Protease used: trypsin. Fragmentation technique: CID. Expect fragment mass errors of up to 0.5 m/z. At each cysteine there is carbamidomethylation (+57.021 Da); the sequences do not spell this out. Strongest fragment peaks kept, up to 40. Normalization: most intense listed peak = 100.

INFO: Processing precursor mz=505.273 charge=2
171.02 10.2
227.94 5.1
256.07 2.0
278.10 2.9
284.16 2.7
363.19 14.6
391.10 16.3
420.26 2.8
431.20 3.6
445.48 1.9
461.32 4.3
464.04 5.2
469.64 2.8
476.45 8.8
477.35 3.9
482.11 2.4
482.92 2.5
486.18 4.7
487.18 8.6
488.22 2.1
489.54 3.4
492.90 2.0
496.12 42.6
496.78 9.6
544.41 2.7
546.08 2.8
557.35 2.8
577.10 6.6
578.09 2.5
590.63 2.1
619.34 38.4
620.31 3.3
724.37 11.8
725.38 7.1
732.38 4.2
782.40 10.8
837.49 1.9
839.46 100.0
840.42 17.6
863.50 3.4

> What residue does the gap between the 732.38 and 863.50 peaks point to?
A difference of 131.12 is observed; it matches methionine (M), residue mass 131.04.

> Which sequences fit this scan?
GLGYIDIMK (secure)

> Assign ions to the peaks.
mz,ion
278.10,y2
619.34,y5
782.40,y6
839.46,y7
420.26,y7(2+)
171.02,b2
227.94,b3
732.38,b7
863.50,b8
486.18,b5-18
363.19,a4
391.10,b4 or y3
496.12,prec-18(2+)
620.31,y5 M+1
840.42,y7 M+1